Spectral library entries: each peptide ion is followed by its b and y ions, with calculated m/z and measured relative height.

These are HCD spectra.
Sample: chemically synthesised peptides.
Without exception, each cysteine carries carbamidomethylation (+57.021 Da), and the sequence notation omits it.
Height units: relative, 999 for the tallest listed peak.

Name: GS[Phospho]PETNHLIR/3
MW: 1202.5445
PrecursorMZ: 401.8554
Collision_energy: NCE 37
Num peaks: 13
175.119 999 y1
225.027 30 b2
269.677 210 y4²⁺
288.203 689 y2
326.698 60 y5²⁺
377.222 70 y6²⁺
401.287 989 y3
441.743 40 y7²⁺
490.270 20 y8²⁺
538.346 240 y4
652.389 150 y5
753.437 180 y6
882.479 90 y7

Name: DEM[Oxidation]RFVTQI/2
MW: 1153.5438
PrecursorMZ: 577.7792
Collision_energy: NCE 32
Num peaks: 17
132.102 280 y1
245.077 180 b2
260.160 180 y2
274.610 30 b4²⁺
348.145 130 b5²⁺
361.208 110 y3
392.112 30 b3
397.679 50 b6²⁺
448.203 130 b7²⁺
512.232 20 b8²⁺
548.213 240 b4
695.282 549 b5
763.446 70 y6
794.350 999 b6
895.398 460 b7
910.482 70 y7
1023.456 270 b8

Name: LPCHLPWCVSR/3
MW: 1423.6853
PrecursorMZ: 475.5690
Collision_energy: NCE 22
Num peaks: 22
175.119 10 y1
211.144 40 b2
261.129 30 y4²⁺
262.151 60 y2
311.163 30 b5²⁺
359.689 50 b6²⁺
361.219 170 y3
402.695 629 y6²⁺
452.729 100 b7²⁺
459.237 70 y7²⁺
508.234 200 b4
521.250 310 y4
527.766 40 y8²⁺
532.744 80 b8²⁺
607.781 250 y9²⁺
621.318 260 b5
656.308 999 y10²⁺
707.329 120 y5
718.370 10 b6
804.382 220 y6
904.450 10 b7
917.466 10 y7

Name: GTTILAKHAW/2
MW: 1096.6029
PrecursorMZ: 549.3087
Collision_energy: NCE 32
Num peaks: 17
159.076 130 b2
205.097 549 y1
260.124 120 b3
276.134 210 y2
363.208 60 y6²⁺
373.208 180 b4
411.745 90 b8²⁺
413.193 629 y3
419.750 100 y7²⁺
447.264 70 b9²⁺
470.274 170 y8²⁺
541.288 250 y4
612.325 559 y5
725.409 999 y6
838.493 250 y7
893.520 80 b9
939.541 160 y8